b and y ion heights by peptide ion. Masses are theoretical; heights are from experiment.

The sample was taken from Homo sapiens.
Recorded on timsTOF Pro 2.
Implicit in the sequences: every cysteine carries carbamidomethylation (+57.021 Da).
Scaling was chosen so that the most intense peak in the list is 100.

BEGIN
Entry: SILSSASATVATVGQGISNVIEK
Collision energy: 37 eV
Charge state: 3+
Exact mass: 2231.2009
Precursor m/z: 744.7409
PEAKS
* 276.16, 46 <y2>
* 314.21, 53 <b3>
* 389.24, 40 <y3>
* 401.24, 56 <b4>
* 430.25, 55 <y8^2+>
* 488.27, 44 <b5>
* 488.31, 71 <y4>
* 494.28, 57 <y9^2+>
* 522.79, 6 <y10^2+>
* 559.31, 44 <b6>
* 572.32, 66 <y11^2+>
* 602.35, 49 <y5>
* 622.85, 42 <y12^2+>
* 646.34, 77 <b7>
* 658.36, 23 <y13^2+>
* 689.38, 59 <y6>
* 707.90, 69 <y14^2+>
* 717.38, 59 <b8>
* 802.47, 39 <y7>
* 818.43, 12 <b9>
* 859.49, 55 <y8>
* 917.49, 31 <b10>
* 987.55, 46 <y9>
* 988.53, 28 <b11>
* 1044.57, 100 <y10>
* 1089.58, 45 <b12>
* 1143.64, 44 <y11>
* 1188.65, 27 <b13>
* 1244.68, 40 <y12>
* 1245.67, 99 <b14>
* 1315.72, 42 <y13>
* 1414.79, 40 <y14>
END

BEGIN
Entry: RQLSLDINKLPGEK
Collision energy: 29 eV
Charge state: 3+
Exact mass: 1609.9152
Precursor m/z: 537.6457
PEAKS
* 333.18, 21 <y3>
* 336.21, 28 <y6^2+>
* 393.23, 48 <y7^2+>
* 398.25, 12 <b3>
* 430.23, 88 <y4>
* 449.77, 21 <y8^2+>
* 485.28, 18 <b4>
* 507.28, 17 <y9^2+>
* 543.31, 44 <y5>
* 563.83, 14 <y10^2+>
* 591.35, 39 <b10^2+>
* 598.37, 23 <b5>
* 663.89, 10 <y12^2+>
* 668.39, 24 <b12^2+>
* 671.41, 24 <y6>
* 713.39, 100 <b6>
* 732.91, 17 <b13^2+>
* 785.45, 28 <y7>
* 826.48, 35 <b7>
* 898.54, 14 <y8>
* 940.52, 25 <b8>
* 1013.56, 11 <y9>
* 1068.62, 11 <b9>
* 1181.70, 8 <b10>
* 1213.68, 14 <y11>
END

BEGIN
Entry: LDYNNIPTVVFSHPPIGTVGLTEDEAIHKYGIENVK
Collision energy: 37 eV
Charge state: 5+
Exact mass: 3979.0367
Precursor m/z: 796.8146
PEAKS
* 392.18, 49 <b3>
* 506.22, 61 <b4>
* 544.30, 36 <y9^2+>
* 620.27, 49 <b5>
* 733.35, 42 <b6>
* 750.88, 66 <b13^2+>
* 758.39, 38 <y13^2+>
* 799.40, 12 <b14^2+>
* 822.44, 37 <y7>
* 822.92, 41 <y14^2+>
* 830.40, 56 <b7>
* 873.44, 100 <y15^2+>
* 904.47, 66 <b16^2+>
* 929.98, 71 <y16^2+>
* 950.53, 16 <y8>
* 958.49, 30 <y17^2+>
* 983.51, 57 <b18^2+>
* 1030.52, 33 <b9>
* 1061.55, 32 <b20^2+>
* 1087.59, 49 <y9>
* 1118.09, 48 <b21^2+>
* 1240.66, 47 <y23^2+>
END